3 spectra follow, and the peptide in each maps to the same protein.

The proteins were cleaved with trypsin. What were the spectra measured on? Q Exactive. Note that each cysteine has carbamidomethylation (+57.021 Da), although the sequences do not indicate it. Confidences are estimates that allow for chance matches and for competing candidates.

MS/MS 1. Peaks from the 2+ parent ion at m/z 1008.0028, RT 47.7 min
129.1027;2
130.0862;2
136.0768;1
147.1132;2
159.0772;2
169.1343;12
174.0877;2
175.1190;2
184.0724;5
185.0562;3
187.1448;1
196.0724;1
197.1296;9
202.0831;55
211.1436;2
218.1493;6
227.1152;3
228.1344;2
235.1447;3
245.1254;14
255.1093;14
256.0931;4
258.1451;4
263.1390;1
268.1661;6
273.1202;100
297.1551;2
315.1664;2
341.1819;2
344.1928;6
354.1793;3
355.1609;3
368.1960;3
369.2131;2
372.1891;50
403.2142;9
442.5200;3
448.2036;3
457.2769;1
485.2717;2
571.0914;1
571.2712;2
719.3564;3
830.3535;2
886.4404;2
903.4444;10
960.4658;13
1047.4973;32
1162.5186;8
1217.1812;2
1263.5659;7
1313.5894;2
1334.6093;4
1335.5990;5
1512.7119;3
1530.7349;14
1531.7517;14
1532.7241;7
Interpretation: NSAVIPVATN(+0.98)SGPSGTLDDAK
Probability correct: 99%
Other contenders: none
What each peak is:
129.1027;2 (y1-H2O)
130.0862;2 (y1-NH3)
136.0768;1 (?)
147.1132;2 (y1)
159.0772;2 (SA internal)
169.1343;12 (PV-CO internal)
174.0877;2 (a2)
175.1190;2 (?)
184.0724;5 (b2-H2O)
185.0562;3 (b2-NH3)
187.1448;1 (?)
196.0724;1 (?)
197.1296;9 (PV internal)
202.0831;55 (b2)
211.1436;2 (IP internal)
218.1493;6 (y2)
227.1152;3 (?)
228.1344;2 (?)
235.1447;3 (?)
245.1254;14 (a3)
255.1093;14 (b3-H2O)
256.0931;4 (b3-NH3)
258.1451;4 (SAV internal)
263.1390;1 (?)
268.1661;6 (PVA internal)
273.1202;100 (b3)
297.1551;2 (?)
315.1664;2 (y3-H2O)
341.1819;2 (?)
344.1928;6 (a4)
354.1793;3 (b4-H2O)
355.1609;3 (b4-NH3)
368.1960;3 (?)
369.2131;2 (PVAT internal)
372.1891;50 (b4)
403.2142;9 (?)
442.5200;3 (?)
448.2036;3 (y4)
457.2769;1 (a5)
485.2717;2 (b5)
571.0914;1 (?)
571.2712;2 (PVATN(+0.98)S internal)
719.3564;3 (y7)
830.3535;2 (?)
886.4404;2 (?)
903.4444;10 (y9)
960.4658;13 (y10)
1047.4973;32 (y11)
1162.5186;8 (y12)
1217.1812;2 (?)
1263.5659;7 (y13)
1313.5894;2 (?)
1334.6093;4 (y14)
1335.5990;5 (?)
1512.7119;3 (y16-H2O)
1530.7349;14 (y16)
1531.7517;14 (?)
1532.7241;7 (?)

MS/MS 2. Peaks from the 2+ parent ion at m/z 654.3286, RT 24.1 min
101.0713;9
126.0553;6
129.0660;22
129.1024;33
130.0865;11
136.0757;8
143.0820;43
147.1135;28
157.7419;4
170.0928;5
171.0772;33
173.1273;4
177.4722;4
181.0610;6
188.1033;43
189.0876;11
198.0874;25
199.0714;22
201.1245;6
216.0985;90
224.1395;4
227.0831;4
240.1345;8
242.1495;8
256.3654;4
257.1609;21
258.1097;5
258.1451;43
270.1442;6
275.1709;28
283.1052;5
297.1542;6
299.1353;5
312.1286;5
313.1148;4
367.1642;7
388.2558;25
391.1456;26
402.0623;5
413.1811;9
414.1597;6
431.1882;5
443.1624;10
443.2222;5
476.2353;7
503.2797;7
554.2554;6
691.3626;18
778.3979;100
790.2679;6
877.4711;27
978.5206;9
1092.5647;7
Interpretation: NTNTVSTSDIQK
Probability correct: 99%
Other contenders: none
What each peak is:
101.0713;9 (Q immonium)
126.0553;6 (?)
129.0660;22 (?)
129.1024;33 (y1-H2O)
130.0865;11 (y1-NH3)
136.0757;8 (?)
143.0820;43 (?)
147.1135;28 (y1)
157.7419;4 (?)
170.0928;5 (?)
171.0772;33 (ST-H2O internal)
173.1273;4 (TV-CO internal)
177.4722;4 (?)
181.0610;6 (?)
188.1033;43 (a2)
189.0876;11 (ST internal)
198.0874;25 (b2-H2O)
199.0714;22 (b2-NH3)
201.1245;6 (TV internal)
216.0985;90 (b2)
224.1395;4 (?)
227.0831;4 (?)
240.1345;8 (?)
242.1495;8 (IQ internal)
256.3654;4 (?)
257.1609;21 (y2-H2O)
258.1097;5 (?)
258.1451;43 (y2-NH3)
270.1442;6 (?)
275.1709;28 (y2)
283.1052;5 (?)
297.1542;6 (?)
299.1353;5 (?)
312.1286;5 (b3-H2O)
313.1148;4 (b3-NH3)
367.1642;7 (?)
388.2558;25 (y3)
391.1456;26 (STSD internal)
402.0623;5 (?)
413.1811;9 (b4-H2O)
414.1597;6 (b4-NH3)
431.1882;5 (b4)
443.1624;10 (?)
443.2222;5 (?)
476.2353;7 (?)
503.2797;7 (y4)
554.2554;6 (?)
691.3626;18 (y6)
778.3979;100 (y7)
790.2679;6 (?)
877.4711;27 (y8)
978.5206;9 (y9)
1092.5647;7 (y10)

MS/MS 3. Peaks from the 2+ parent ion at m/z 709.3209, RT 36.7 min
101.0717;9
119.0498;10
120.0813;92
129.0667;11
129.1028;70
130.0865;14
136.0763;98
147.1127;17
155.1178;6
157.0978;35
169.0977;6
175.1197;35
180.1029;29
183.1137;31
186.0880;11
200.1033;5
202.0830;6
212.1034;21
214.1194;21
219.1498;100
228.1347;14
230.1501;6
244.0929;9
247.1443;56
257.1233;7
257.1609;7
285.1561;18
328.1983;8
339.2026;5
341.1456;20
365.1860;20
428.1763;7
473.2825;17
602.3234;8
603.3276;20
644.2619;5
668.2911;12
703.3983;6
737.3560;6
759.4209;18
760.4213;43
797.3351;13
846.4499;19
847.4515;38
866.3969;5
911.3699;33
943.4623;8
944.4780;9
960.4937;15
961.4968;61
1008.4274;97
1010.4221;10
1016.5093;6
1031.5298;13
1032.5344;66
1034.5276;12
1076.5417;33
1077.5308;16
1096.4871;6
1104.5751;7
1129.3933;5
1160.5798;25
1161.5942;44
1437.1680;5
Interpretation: VFYPNESSESMK
Probability correct: 99%
Other contenders: none
What each peak is:
101.0717;9 (?)
119.0498;10 (?)
120.0813;92 (F immonium)
129.0667;11 (?)
129.1028;70 (y1-H2O)
130.0865;14 (y1-NH3)
136.0763;98 (Y immonium)
147.1127;17 (y1)
155.1178;6 (?)
157.0978;35 (?)
169.0977;6 (?)
175.1197;35 (?)
180.1029;29 (?)
183.1137;31 (?)
186.0880;11 (?)
200.1033;5 (?)
202.0830;6 (?)
212.1034;21 (?)
214.1194;21 (?)
219.1498;100 (a2)
228.1347;14 (?)
230.1501;6 (?)
244.0929;9 (?)
247.1443;56 (b2)
257.1233;7 (?)
257.1609;7 (?)
285.1561;18 (?)
328.1983;8 (?)
339.2026;5 (?)
341.1456;20 (PNE internal)
365.1860;20 (y3)
428.1763;7 (PNES internal)
473.2825;17 (?)
602.3234;8 (?)
603.3276;20 (?)
644.2619;5 (?)
668.2911;12 (y6)
703.3983;6 (?)
737.3560;6 (?)
759.4209;18 (?)
760.4213;43 (?)
797.3351;13 (y7)
846.4499;19 (?)
847.4515;38 (?)
866.3969;5 (?)
911.3699;33 (y8)
943.4623;8 (?)
944.4780;9 (?)
960.4937;15 (?)
961.4968;61 (?)
1008.4274;97 (y9)
1010.4221;10 (?)
1016.5093;6 (?)
1031.5298;13 (?)
1032.5344;66 (?)
1034.5276;12 (?)
1076.5417;33 (?)
1077.5308;16 (?)
1096.4871;6 (?)
1104.5751;7 (?)
1129.3933;5 (?)
1160.5798;25 (?)
1161.5942;44 (?)
1437.1680;5 (?)

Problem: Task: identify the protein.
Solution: Phosphate/phosphite/phosphonate ABC transporter, periplasmic binding protein (HMPREF9195_00024, A0AA87TFY4, Treponema medium).

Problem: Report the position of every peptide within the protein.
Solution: VFYPNESSESMK (49-60), NSAVIPVATNSGPSGTLDDAK (115-135), NTNTVSTSDIQK (287-298).

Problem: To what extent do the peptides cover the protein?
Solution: 45 of 351 residues; coverage 13%.